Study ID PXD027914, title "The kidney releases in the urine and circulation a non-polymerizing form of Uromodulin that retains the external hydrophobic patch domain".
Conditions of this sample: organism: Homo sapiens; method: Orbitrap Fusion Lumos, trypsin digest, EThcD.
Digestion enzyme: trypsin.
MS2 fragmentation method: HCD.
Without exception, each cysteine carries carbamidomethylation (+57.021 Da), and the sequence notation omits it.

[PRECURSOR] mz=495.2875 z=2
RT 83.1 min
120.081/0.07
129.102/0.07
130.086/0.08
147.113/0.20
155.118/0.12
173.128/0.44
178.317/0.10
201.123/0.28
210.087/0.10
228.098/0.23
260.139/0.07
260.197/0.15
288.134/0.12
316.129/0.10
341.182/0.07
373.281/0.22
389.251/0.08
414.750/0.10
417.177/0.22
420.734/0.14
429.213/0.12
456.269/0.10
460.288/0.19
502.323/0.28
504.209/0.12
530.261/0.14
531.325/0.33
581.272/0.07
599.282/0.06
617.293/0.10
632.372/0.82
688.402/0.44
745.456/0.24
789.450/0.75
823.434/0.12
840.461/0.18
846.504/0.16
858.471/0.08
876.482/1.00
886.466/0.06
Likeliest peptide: LSTWELLK (0.75); or LSTWELIK (0.25)
Leucine and isoleucine cannot be told apart here.
Annotation for the leading candidate: {"129.102": "y1-H2O", "130.086": "y1-NH3", "147.113": "y1", "173.128": "a2", "201.123": "b2", "260.139": "int(TW-CO)", "260.197": "y2", "288.134": "int(TW)", "316.129": "int(WE)", "373.281": "y3", "417.177": "int(TWE)", "429.213": "int(WEL)", "502.323": "y4", "504.209": "int(STWE)", "530.261": "int(TWEL)", "599.282": "b5-H2O", "617.293": "b5", "688.402": "y5", "789.450": "y6", "858.471": "y7-H2O", "876.482": "y7"}